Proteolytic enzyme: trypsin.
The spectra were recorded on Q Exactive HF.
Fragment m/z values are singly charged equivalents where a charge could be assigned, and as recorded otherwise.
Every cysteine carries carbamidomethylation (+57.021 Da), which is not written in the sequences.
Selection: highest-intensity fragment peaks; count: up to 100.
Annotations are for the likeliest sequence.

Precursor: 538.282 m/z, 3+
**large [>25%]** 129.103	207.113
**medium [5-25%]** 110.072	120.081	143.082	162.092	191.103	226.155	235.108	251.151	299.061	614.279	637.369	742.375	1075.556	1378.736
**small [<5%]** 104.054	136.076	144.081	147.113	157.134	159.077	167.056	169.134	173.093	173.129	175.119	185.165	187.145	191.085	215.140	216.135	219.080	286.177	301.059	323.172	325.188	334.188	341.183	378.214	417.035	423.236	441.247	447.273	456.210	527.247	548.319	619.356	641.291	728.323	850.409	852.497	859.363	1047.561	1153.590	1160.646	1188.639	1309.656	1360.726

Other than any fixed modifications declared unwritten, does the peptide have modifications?
No.

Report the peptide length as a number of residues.
15 residues long.

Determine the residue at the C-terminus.
That is alanine (A).

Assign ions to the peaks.
y2 +TA at 191.103; y4 +HL at 441.247; y6 +PV at 637.369; y8 +SK at 852.497; y11 +DDA at 1153.590; y13 +PK at 1378.736; b2 +SF at 235.108; b12 at 1309.656; y2-18 at 173.093; y3-18 at 286.177; y4-18 at 423.236; y6-18 at 619.356; y13-18 at 1360.726; a2 at 207.113; internal-AS at 159.077; internal-LT-28 at 187.145; internal-LT at 215.140; internal-SK at 216.135; internal-PK at 226.155; internal-HL at 251.151; internal-PVH at 334.188; internal-PKD at 341.183; internal-PVHL at 447.273; internal-PKDD at 456.210; internal-PKDDA at 527.247; internal-PVHLT at 548.319; internal-PKDDAS at 614.279; imm H at 110.072; imm F at 120.081

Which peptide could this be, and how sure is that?
SFPKDDASKPVHLTA
Confidence in the match: very strong, 99%